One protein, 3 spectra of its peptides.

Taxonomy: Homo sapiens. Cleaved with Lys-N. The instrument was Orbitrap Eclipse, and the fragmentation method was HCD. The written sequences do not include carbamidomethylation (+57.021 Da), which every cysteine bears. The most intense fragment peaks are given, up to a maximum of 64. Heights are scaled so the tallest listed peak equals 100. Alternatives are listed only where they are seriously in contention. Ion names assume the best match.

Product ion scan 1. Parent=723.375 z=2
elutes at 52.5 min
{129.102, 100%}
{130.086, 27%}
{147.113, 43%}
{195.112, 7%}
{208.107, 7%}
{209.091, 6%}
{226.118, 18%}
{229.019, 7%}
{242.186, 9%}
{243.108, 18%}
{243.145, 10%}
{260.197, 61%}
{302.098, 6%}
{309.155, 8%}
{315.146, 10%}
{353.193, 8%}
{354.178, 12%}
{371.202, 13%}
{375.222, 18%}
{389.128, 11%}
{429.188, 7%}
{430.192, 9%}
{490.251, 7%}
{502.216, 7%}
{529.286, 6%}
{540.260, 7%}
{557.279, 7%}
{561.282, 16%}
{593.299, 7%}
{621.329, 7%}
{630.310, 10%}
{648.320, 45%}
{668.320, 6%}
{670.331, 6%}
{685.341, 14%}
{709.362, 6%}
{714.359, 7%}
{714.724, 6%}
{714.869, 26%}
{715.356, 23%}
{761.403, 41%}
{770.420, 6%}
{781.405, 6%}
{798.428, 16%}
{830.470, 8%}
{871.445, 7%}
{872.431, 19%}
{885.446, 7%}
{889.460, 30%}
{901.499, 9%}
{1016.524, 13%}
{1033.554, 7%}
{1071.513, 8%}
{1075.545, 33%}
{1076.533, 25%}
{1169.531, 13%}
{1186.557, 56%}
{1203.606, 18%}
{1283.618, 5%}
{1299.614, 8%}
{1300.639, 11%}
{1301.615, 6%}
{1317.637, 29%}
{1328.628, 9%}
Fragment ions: 147.113 y1 +K; 260.197 y2 +L; 375.222 y3 +D; 490.251 y4 +D; 561.282 y5 +A; 648.320 y6 +S; 761.403 y7 +L; 889.460 y8 +Q; 1075.545 y9 +W; 1203.606 y10 +Q; 1317.637 y11 +N; 243.145 b2 +KN; 371.202 b3 +Q; 557.279 b4 +W; 685.341 b5 +Q; 798.428 b6 +L; 885.446 b7 +S; 1071.513 b9 +AD; 1186.557 b10 +D; 1299.614 b11 +L; 129.102 y1-H2O; 130.086 y1-NH3; 242.186 y2-H2O; 630.310 y6-H2O; 871.445 y8-H2O; 872.431 y8-NH3; 593.299 y10-H2O++; 226.118 b2-NH3; 353.193 b3-H2O; 354.178 b3-NH3; 540.260 b4-NH3; 668.320 b5-NH3; 781.405 b6-NH3; 1169.531 b10-NH3; 529.286 a4; 714.359 p-H2O++; 714.869 p-NH3++; 243.108 NQ internal; 302.098 ADD internal; 315.146 QW internal; 389.128 SADD internal; 429.188 NQW internal
Putative IDs:
1. KNQWQLSADDLK, 99%

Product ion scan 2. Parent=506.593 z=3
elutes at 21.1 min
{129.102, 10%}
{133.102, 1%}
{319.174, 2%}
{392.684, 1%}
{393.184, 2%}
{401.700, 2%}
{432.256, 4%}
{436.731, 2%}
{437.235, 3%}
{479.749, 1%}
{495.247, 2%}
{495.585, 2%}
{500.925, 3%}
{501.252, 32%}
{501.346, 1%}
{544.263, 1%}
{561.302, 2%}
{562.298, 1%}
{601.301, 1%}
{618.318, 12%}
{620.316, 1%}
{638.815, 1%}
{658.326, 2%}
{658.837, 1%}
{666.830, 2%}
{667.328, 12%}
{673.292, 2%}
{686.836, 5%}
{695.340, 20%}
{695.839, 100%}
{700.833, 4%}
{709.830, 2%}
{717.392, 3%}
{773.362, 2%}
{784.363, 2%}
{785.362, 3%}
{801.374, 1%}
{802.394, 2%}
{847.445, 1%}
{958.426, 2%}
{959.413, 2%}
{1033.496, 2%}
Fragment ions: 319.174 y3 +SRG; 432.256 y4 +L; 561.302 y5 +E; 618.318 y6 +G; 717.392 y7 +V; 666.830 y13++; 695.340 y14++ +G; 801.374 b8; 544.263 y5-NH3; 601.301 y6-NH3; 658.326 y13-NH3++; 686.836 y14-NH3++; 784.363 b8-NH3; 392.684 b8-NH3++; 500.925 p-NH3+++
Putative IDs:
1. KGGSRGEEVGELSRG, 99%

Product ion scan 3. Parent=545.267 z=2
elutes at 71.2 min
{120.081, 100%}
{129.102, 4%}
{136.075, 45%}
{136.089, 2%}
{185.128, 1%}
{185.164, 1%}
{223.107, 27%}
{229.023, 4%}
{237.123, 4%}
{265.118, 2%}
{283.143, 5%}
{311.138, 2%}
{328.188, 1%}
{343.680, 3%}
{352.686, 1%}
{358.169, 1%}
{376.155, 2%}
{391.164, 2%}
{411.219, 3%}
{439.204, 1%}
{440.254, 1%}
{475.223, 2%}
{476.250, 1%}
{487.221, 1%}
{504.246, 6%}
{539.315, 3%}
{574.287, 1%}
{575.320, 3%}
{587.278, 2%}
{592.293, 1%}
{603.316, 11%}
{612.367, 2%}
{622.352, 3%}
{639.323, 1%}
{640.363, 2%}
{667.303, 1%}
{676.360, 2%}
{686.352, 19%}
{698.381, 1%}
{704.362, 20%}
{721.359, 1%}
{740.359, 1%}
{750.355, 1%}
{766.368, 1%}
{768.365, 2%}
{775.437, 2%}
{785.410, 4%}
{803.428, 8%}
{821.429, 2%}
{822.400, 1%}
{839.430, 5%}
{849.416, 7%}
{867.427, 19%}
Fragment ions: 223.107 y2 +FG; 487.221 y4 +TY; 391.164 b3 +KM[Oxidation]D; 504.246 b4 +L; 603.316 b5 +V; 704.362 b6 +T; 352.686 b6++; 867.427 b7 +Y; 539.315 b5-CH4SO; 640.363 b6-CH4SO; 686.352 b6-H2O; 343.680 b6-H2O++; 803.428 b7-CH4SO; 849.416 b7-H2O; 476.250 a4; 575.320 a5; 839.430 a7; 237.123 TY-CO internal; 265.118 TY internal; 283.143 YF-CO internal; 311.138 YF internal; 328.188 DLV internal; 376.155 M[Oxidation]DL internal; 475.223 M[Oxidation]DLV internal; 120.081 Imm-F; 136.075 Imm-Y
Putative IDs:
1. KM[Oxidation]DLVTYFG, 99%

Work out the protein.
2',3'-cyclic-nucleotide 3'-phosphodiesterase (CNP, P09543).

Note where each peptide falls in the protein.
KNQWQLSADDLK (164-175), KMDLVTYFG (235-243), KGGSRGEEVGELSRG (356-370).

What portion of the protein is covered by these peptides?
9% of the sequence (36 out of 421 residues).